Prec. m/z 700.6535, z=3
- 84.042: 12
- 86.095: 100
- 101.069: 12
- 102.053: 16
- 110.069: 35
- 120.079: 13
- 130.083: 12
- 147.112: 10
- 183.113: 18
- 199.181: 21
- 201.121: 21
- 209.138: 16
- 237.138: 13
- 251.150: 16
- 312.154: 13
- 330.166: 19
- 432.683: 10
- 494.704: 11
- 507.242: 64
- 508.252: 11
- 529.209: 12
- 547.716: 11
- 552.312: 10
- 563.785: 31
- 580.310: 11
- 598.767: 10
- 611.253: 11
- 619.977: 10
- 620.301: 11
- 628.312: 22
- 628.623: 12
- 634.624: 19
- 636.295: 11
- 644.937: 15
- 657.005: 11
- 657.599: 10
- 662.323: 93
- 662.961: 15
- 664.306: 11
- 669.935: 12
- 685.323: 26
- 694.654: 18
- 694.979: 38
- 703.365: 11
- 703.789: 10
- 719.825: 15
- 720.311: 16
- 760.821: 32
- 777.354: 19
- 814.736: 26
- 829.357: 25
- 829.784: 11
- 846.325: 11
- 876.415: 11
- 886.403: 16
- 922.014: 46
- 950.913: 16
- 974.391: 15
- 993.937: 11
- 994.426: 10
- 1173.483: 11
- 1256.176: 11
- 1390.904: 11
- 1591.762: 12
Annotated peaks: 662.32 y5+ | 777.35 y6+ +D | 876.42 y7+ +V | 507.24 y8++ +H | 563.79 y9++ +L | 685.32 y11++ +DQ | 760.82 y12++ +C[Trioxidation] | 829.36 y13++ +H | 993.94 y16++ +SEL | 662.96 y16+++ | 201.12 b2+ +LS | 330.17 b3+ +E | 580.31 b5+ +LH | 846.33 b7+ +C[Trioxidation]D | 974.39 b8+ +Q | 719.83 b12++ | 183.11 b2-H2O+ | 312.15 b3-H2O+ | 552.31 a5+ | 694.65 precursor-H2O+++ | 694.98 precursor-NH3+++ | 251.15 int LH | 86.10 immonium L/I | 102.05 immonium E | 110.07 immonium H | 120.08 immonium F
Assignment: LSELHC[Trioxidation]DQLHVDPENFR - fairly high, 90%
PTMs: trioxidation on C6
Chemical formula: C88H134N26O32S
Precursor mass error: +0.4 ppm
Explained intensity: 57%
Backbone bonds with an ion: 12 of 16
Observed mass: 2098.939 Da

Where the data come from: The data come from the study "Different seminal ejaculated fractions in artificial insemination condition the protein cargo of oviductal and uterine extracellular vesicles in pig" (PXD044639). Sampled organism(s): Sus scrofa domesticus. Experimental condition: strain: Large White x Landrace crossbred sows; time: day 6 after onset of estrus or insemination; method: Agilent 6550 Q-TOF, reversed-phase C18, positive ESI, auto MS/MS. Protease for the digest: trypsin. Fragmentation used: CID.